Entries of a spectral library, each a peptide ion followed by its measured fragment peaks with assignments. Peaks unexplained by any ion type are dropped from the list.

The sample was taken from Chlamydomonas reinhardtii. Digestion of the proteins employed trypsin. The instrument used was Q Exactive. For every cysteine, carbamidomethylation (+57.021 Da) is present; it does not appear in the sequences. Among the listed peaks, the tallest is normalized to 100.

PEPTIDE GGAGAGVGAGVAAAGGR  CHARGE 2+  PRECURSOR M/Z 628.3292
<peaks>
1. mass:129.066 y:2.8 id:int. GA
2. mass:158.092 y:1.8 id:a3
3. mass:175.120 y:3.9 id:y1
4. mass:186.088 y:9.6 id:b3
5. mass:215.114 y:4.7 id:y2-NH3
6. mass:243.109 y:14.3 id:b4
7. mass:257.126 y:4.2 id:int. GAGA
8. mass:285.155 y:5.5 id:int. GAGV
9. mass:286.151 y:18.4 id:a5
10. mass:289.162 y:7.7 id:y3
11. mass:296.135 y:2.2 id:b5-H2O
12. mass:314.147 y:12.2 id:b5
13. mass:343.172 y:7.0 id:y4-NH3
14. mass:353.157 y:14.6 id:b6-H2O
15. mass:360.200 y:6.7 id:y4
16. mass:371.167 y:11.4 id:b6
17. mass:431.236 y:7.8 id:y5
18. mass:442.241 y:17.1 id:a7
19. mass:452.226 y:29.3 id:b7-H2O
20. mass:470.233 y:3.8 id:b7
21. mass:502.274 y:19.0 id:y6
22. mass:509.246 y:4.9 id:b8-H2O
23. mass:580.285 y:7.4 id:b9-H2O
24. mass:601.343 y:7.3 id:y7
25. mass:619.326 y:4.4 id:prec-H2O^2
26. mass:658.364 y:34.5 id:y8
27. mass:729.401 y:14.8 id:y9
28. mass:736.371 y:2.0 id:b11-H2O
29. mass:769.403 y:1.9 id:y10-NH3
30. mass:786.423 y:100.0 id:y10
31. mass:885.490 y:13.2 id:y11
32. mass:942.513 y:32.8 id:y12
33. mass:1013.547 y:5.4 id:y13
</peaks>
How sure: near certain, 99%